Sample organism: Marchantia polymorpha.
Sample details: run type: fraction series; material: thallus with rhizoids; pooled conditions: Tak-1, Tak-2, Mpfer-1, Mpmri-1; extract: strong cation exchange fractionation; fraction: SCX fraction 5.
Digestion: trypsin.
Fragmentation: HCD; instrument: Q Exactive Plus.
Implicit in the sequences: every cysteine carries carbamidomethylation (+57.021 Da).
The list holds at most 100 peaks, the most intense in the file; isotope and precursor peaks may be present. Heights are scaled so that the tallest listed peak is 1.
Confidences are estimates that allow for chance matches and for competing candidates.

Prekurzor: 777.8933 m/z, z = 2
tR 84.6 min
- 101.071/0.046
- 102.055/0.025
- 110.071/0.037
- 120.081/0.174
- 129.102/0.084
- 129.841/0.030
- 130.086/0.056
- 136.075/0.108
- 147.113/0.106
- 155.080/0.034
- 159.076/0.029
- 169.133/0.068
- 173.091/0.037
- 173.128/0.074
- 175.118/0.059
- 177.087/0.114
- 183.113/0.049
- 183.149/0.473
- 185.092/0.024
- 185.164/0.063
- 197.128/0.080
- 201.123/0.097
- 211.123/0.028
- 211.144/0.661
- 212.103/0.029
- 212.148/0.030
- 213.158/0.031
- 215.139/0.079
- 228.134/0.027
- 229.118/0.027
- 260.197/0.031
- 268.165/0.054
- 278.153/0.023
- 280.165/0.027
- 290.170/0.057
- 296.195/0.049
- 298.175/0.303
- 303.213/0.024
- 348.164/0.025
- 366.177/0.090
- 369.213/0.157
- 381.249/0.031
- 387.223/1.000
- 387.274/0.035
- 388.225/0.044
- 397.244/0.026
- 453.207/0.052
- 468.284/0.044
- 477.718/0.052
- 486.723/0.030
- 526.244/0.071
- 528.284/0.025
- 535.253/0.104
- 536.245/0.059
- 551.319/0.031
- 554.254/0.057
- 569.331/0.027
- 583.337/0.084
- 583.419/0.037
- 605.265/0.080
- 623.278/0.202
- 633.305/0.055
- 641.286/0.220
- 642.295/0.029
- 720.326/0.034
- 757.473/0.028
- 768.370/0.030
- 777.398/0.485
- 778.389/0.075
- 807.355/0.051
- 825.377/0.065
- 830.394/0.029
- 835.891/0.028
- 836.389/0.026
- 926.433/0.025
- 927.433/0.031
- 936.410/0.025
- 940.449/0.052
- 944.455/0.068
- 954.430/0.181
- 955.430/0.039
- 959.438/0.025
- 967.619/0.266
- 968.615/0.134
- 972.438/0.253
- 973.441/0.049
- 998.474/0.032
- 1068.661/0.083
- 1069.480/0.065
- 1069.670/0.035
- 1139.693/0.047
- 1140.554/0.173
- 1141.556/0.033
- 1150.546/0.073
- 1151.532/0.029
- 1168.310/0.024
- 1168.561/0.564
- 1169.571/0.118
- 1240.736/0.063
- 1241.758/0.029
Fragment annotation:
177.087  y2 +SA
290.170  y3 +L
387.223  y4 +P
583.337  y6 +PV
229.118  b2 +DL
366.177  b3 +H
453.207  b4 +S
554.254  b5 +T
641.286  b6 +S
825.377  b8 +PS
972.438  b9 +F
486.723  b9^2
1069.480  b10 +P
535.253  b10^2
1168.561  b11 +V
633.305  b12^2 +P
159.076  y2-H2O
369.213  y4-H2O
468.284  y5-H2O
348.164  b3-H2O
536.245  b5-H2O
623.278  b6-H2O
720.326  b7-H2O
807.355  b8-H2O
954.430  b9-H2O
477.718  b9-H2O^2
526.244  b10-H2O^2
1150.546  b11-H2O
201.123  a2
169.133  int PV-CO
183.149  int PL-CO
185.092  int SP
197.128  int PV
211.144  int PL
280.165  int PLS-H2O
298.175  int PLS
397.244  int VPLS
528.284  int PSFPV
110.071  immonium H
120.081  immonium F
212.148  int PL iso1
388.225  y4 iso1
642.295  b6 iso1
955.430  b9-H2O iso1
973.441  b9 iso1
1169.571  b11 iso1
Proposed sequence: DLHSTSPSFPVPLSA
Est. probability: 0.99
Could also be: none in contention
Mass error: -0.3 ppm
Explained intensity: 65%
Bonds covered: 11 of 14
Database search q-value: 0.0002
Source protein: Pectinesterase (Mp_1g00190, A0AAF6AJV9)
Taxon: Marchantia polymorpha
Order taken from the database: D1-L2, P7-S8, S14-A15
Likely co-fragmented peptide: VTLTATPISSPIILK, 2+, precursor 777.48. Ions: y1 147.113, y2 260.197, y5 583.419, y9 967.619, y10 1068.661, y11 1139.693